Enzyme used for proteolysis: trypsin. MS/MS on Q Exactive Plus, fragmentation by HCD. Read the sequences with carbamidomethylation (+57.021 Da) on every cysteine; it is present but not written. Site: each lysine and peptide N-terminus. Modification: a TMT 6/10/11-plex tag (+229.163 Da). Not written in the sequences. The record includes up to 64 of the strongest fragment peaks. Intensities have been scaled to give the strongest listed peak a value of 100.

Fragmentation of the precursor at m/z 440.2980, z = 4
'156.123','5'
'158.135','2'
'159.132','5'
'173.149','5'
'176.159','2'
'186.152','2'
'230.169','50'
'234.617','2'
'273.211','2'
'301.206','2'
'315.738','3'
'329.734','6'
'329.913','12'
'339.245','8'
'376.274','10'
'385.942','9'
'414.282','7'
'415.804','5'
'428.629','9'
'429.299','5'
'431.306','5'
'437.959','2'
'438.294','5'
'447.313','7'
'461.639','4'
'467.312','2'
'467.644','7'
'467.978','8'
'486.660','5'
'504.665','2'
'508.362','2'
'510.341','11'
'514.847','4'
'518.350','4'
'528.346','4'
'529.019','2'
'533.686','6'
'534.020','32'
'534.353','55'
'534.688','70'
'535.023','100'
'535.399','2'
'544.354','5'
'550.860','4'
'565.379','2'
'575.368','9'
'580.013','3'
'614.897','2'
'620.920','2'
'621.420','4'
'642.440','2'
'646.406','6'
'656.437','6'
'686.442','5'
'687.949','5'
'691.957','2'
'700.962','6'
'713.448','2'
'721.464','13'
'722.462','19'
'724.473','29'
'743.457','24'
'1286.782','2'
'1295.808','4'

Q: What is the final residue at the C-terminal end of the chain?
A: Lysine [K].

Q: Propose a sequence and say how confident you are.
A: AKKPAGAAK - 99%

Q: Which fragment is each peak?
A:
ion	m/z
tag ion	230.17
a1	273.21
b1	301.21
b2^2	329.73
b3^3	339.25
y1	376.27
b6^3	414.28
y2-H2O	429.30
b7^3	437.96
y2	447.31
b8^3	461.64
y8^3	486.66
b3^2	508.36
y3	518.35
y7^2	550.86
y4	575.37
b6^2	620.92
y5	646.41
b7^2	656.44
b8^2	691.96
y6	743.46